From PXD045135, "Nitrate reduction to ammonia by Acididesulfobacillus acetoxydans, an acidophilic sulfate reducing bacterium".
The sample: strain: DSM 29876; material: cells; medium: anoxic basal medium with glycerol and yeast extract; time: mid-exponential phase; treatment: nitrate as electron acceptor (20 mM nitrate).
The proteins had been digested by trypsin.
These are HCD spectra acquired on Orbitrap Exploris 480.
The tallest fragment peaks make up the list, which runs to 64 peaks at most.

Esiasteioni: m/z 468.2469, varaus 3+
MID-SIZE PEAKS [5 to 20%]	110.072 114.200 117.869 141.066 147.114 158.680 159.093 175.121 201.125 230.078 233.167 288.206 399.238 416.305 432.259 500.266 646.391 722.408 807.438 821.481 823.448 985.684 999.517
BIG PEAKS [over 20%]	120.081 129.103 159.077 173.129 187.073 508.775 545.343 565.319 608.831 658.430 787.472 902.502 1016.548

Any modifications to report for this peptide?
No modification to report.

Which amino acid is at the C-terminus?
The residue is arginine (R).

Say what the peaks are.
175.121 → y1
288.206 → y2
416.305 → y3
545.343 → y4
658.430 → y5
787.472 → y6
902.502 → y7
1016.548 → y8
508.775 → y8^2+
565.319 → y9^2+
608.831 → y10^2+
187.073 → b2
999.517 → y8-17
500.266 → y8-17^2+
159.077 → a2
173.129 → internal-SI-28
201.125 → internal-SI
230.078 → internal-ND

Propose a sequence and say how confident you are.
DASINDEIEKLR [very strong, 99%]

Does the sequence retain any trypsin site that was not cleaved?
The number of missed sites is 1: after K10.

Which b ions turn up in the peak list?
b2.

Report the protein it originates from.
UvrABC system protein B (uvrB, A0A8S0XAC8), residues 110 to 121.